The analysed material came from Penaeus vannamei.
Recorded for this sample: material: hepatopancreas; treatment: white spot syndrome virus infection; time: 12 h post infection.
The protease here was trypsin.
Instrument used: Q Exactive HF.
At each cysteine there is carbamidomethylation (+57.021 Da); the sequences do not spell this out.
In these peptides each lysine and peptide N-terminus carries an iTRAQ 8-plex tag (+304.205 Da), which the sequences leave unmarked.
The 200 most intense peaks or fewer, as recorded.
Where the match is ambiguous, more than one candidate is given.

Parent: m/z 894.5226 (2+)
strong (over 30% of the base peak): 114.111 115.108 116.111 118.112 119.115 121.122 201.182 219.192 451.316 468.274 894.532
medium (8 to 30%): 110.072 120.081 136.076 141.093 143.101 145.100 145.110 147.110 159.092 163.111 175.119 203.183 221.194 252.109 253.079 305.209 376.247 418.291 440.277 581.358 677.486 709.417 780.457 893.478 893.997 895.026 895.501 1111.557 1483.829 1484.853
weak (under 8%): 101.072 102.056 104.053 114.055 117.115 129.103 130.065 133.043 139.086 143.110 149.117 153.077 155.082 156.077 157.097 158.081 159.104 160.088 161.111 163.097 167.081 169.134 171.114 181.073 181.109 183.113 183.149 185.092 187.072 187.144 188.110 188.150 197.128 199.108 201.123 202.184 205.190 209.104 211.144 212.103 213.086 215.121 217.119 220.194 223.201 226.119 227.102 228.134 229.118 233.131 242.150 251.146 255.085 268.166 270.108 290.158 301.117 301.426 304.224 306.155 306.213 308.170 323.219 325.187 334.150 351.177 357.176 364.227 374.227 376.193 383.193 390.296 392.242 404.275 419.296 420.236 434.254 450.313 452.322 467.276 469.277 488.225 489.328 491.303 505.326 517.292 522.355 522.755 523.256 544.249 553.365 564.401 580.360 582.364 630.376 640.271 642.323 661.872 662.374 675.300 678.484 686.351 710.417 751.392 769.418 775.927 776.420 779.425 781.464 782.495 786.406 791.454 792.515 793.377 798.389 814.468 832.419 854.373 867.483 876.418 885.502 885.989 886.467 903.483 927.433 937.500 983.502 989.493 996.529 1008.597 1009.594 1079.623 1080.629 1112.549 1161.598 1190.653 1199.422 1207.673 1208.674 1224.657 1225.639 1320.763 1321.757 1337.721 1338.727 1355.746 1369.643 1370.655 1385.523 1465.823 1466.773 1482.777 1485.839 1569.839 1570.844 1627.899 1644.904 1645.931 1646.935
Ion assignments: y1 +K (451.316), y2 +L (564.401), y3 +L (677.486), y4 +D (792.515), y6 +SE (1008.597), y7 +A (1079.623), y8 +Q (1207.673), y9 +I (1320.763), b1 +Y (468.274), b2 +I (581.358), b3 +Q (709.417), b4 +A (780.457), b5 +S (867.483), b6 +E (996.529), b7 +D (1111.557), b9 +LL (1337.721), y8-NH3 (1190.653), a1 (440.277), a2 (553.365), immonium Q (101.072), immonium E (102.056), immonium Y (136.076), tag reporter (114.111), tag reporter (115.108), tag reporter (116.111), tag reporter (117.115), tag reporter (118.112), tag reporter (119.115), tag reporter (121.122), y1 13C (452.322), b1 13C (469.277), b2 13C (582.364), y3 13C (678.484), b3 13C (710.417), b4 13C (781.464), y6 13C (1009.594), y7 13C (1080.629), y8 13C (1208.674), y9 13C (1321.757), b9 13C (1338.727)
Potential peptides:
  YIQASEDLLK (prob. 0.99)
Modifications: only the fixed ones
Molecular formula: C67[13C]14H134N18[15N]2O24
Calculated monoisotopic mass: 1787.0290 Da
Intensity explained: 44%
Backbone bonds with an ion: 9 of 9
Measured neutral mass: 1787.031 Da
Residues whose order the peaks leave open: none